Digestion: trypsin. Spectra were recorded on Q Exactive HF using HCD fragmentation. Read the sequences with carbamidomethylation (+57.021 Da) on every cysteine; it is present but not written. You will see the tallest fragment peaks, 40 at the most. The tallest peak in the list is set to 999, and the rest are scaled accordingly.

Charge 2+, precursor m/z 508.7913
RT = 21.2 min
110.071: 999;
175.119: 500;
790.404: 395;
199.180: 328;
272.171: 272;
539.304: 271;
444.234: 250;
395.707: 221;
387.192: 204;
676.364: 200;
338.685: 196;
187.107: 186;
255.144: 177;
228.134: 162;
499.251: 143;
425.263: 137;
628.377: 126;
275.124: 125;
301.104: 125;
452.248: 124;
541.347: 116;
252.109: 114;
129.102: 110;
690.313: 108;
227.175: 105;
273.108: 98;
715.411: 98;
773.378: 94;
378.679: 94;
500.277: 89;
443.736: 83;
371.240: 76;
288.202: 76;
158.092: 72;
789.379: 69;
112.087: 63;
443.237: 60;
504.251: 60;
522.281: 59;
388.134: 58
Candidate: LLNHNHLR
Assignment confidence: secure, 99%
Alternatives: none found
PTMs: none
Share of listed intensity explained: 66%
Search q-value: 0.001
Peak labels: imm H = 110.071; imm R-NH3 = 112.087; y1-NH3 = 158.092; y1 = 175.119; a2 = 199.180; b2 = 227.175; internal LN = 228.134; internal NH = 252.109; y2 = 288.202; y5^2 = 338.685; y6-NH3^2 = 387.192; y6^2 = 395.707; y3 = 425.263; y7-NH3^2 = 443.736; y7^2 = 452.248; parent-NH3^2 = 500.277; y4-NH3 = 522.281; y4 = 539.304; y5 = 676.364; y6-NH3 = 773.378; y6 = 790.404